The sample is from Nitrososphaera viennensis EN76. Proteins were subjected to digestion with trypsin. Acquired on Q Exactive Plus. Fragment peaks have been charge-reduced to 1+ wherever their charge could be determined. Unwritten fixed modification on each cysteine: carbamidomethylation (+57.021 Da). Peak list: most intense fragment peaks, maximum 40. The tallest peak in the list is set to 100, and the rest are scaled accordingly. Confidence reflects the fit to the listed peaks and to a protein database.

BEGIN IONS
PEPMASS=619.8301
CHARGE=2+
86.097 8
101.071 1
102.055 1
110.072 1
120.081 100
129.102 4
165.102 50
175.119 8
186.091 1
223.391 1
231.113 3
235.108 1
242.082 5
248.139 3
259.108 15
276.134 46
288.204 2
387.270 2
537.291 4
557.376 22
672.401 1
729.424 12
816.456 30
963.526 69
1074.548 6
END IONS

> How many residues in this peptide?
Number of residues: 11.

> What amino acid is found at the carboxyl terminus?
Residue: arginine (R).

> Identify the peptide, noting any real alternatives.
FQFSGDGLVIR (99%)

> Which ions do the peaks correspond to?
120.08 immonium F, 963.53 y9+, 276.13 b2+, 816.46 y8+, 557.38 y5+, 259.11 b2-NH3+, 729.42 y7+, 175.12 y1+, 86.10 immonium L/I, 1074.55 y10-NH3+, 537.29 y10-H2O++, 248.14 a2+, 387.27 y3+, 288.20 y2+, 101.07 immonium Q, 672.40 y6+, 235.11 internal-FS

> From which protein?
SnoaL-like domain-containing protein (NVIE_025250, A0A060HNS6), residues 110 to 120.

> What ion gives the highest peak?
It is immonium F at m/z 120.081: the immonium ion of phenylalanine.